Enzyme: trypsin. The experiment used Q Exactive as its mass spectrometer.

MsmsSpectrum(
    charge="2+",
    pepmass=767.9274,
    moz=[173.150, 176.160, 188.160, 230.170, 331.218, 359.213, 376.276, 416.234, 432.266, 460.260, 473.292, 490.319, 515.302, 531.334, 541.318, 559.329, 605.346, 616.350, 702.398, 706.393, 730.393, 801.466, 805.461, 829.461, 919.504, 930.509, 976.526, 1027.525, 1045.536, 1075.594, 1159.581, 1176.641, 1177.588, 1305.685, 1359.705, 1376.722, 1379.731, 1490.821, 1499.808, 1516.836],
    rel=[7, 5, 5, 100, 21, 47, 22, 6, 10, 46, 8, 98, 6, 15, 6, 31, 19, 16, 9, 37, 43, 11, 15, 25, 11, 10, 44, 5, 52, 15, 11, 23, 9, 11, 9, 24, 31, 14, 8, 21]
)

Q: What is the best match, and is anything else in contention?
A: (tmt)-ETVGNVTDNK(tmt)
Conf.: very strong

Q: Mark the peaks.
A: 230.170 = whole tag, 490.319 = y2, 1045.536 = b8, 359.213 = b1, 460.260 = b2, 976.526 = y7, 730.393 = b5, 706.393 = y4, 559.329 = b3, 829.461 = b6, 1176.641 = y9, 376.276 = y1, 331.218 = a1, 605.346 = y3, 616.350 = b4, 1075.594 = y8, 531.334 = a3, 805.461 = y5, 801.466 = a6, 919.504 = y6, 1159.581 = b9, 930.509 = b7, 432.266 = a2, 702.398 = a5, 473.292 = y2-NH3, 541.318 = b3-H2O, 1027.525 = b8-H2O

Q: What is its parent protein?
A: UPF0337 protein SAV1625 (SAV1625, Q99TM4), residues 16 to 25 (other genes whose proteins hold it: 1).

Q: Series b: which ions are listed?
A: b1, b2, b3, b4, b5, b6, b7, b8 and b9.